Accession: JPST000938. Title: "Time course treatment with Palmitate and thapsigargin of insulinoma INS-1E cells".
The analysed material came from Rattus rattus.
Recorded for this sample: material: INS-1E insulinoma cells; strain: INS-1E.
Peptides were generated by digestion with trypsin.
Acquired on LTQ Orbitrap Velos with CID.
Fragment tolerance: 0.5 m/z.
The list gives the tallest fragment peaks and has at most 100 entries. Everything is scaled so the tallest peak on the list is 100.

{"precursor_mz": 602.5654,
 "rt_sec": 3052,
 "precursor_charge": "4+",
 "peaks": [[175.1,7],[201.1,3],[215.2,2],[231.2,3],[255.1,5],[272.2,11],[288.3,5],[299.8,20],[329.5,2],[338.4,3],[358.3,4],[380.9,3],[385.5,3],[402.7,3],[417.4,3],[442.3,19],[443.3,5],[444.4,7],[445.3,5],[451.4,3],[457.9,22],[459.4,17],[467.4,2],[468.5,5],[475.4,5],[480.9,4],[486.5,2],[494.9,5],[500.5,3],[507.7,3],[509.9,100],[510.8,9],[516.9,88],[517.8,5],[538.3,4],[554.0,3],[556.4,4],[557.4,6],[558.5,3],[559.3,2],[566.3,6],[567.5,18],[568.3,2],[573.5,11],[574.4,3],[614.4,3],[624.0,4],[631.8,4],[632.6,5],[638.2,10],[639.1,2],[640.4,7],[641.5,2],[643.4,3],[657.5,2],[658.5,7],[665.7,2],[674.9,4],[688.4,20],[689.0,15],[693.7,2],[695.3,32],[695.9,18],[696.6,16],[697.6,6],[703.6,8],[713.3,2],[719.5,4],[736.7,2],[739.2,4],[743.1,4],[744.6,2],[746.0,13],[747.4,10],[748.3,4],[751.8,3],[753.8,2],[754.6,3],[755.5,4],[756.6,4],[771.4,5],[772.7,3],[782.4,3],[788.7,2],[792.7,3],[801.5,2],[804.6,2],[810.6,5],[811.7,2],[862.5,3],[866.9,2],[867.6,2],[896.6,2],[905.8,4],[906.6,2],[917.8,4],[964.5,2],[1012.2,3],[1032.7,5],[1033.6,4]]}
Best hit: [+304.2054]-RLTLEDLEDSW[+31.9898]DRGIPR (0.85) or other (0.15)
Modified residues: an iTRAQ 8-plex tag on the N-terminus and dioxidation on W11
Molecular formula: C96[13C]7H167N30[15N]O35
Error: -5.0 ppm
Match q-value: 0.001
Protein: Pre-mRNA-processing-splicing factor 8 (Prpf8, G3V6H2)
Protein positions: 1402-1418
Residues whose order the peaks leave open: R1-L4, S10-D12, G14-I15
What each peak is: 509.9 y8²⁺, 516.9 b6²⁺, 695.3 b9²⁺, 688.4 y11²⁺, 299.8 y5²⁺, 442.3 y4, 567.5 y9²⁺, 459.4 b5²⁺ or y11³⁺, 746.0 y12²⁺, 573.5 b7²⁺, 272.2 y2, 638.2 b8²⁺, 175.1 y1, 1032.7 b6, 443.3 y4 isotope, 1033.6 b6 isotope, 788.7 b4